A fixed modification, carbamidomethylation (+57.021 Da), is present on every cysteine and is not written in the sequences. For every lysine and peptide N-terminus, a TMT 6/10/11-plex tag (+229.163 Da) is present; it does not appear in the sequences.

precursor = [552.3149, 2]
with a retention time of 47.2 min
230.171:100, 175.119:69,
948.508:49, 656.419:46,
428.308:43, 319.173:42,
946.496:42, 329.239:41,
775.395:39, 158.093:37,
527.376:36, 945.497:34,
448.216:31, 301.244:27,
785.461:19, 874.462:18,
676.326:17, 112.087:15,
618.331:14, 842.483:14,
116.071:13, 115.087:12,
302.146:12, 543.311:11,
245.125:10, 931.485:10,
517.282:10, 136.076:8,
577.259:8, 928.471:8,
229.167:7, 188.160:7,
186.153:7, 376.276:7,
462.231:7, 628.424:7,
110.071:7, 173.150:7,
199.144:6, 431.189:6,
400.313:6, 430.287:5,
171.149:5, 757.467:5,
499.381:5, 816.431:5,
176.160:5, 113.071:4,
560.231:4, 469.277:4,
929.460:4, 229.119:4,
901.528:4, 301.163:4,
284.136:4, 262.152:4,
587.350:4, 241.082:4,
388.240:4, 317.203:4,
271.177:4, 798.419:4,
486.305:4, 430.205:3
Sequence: VVVEEGSR
How sure: confident
Other candidates: n/a
Error: -3.0 ppm | Share of listed intensity explained: 67% | Backbone bonds with an ion: 7 of 7 | Source protein: Tricalbin-1 (TCB1, Q12466) | Residues: 533-540 | Taxon: Saccharomyces cerevisiae | Observed mass: 1102.615 Da
Annotation: 112.087 imm R-NH3, 158.093 y1-NH3, 171.149 internal VV-CO, 175.119 y1, 199.144 internal VV, 229.119 internal VE, 230.171 tag ion, 245.125 y2-NH3, 262.152 y2, 301.163 y3-H2O, 301.244 a1, 302.146 y3-NH3, 319.173 y3, 329.239 b1, 400.313 a2, 428.308 b2, 430.205 y4-H2O, 431.189 y4-NH3, 448.216 y4, 499.381 a3, 527.376 b3, 543.311 precursor-H2O++, 560.231 y5-NH3, 577.259 y5, 628.424 a4, 656.419 b4, 676.326 y6, 757.467 a5, 775.395 y7, 785.461 b5, 842.483 b6

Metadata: Organism(s): Saccharomyces cerevisiae. Nuclei isolated with a kit, bead-beaten in urea buffer, reduced, alkylated, methanol/chloroform precipitated, trypsin digested, C18 desalted, TMT labelled and pooled; nano C18 LC, 2 h gradient, Q Exactive HF-X, HCD MS2. Recorded for this sample: strain: BY4743 (diploid); material: isolated nuclei. The digestion used trypsin.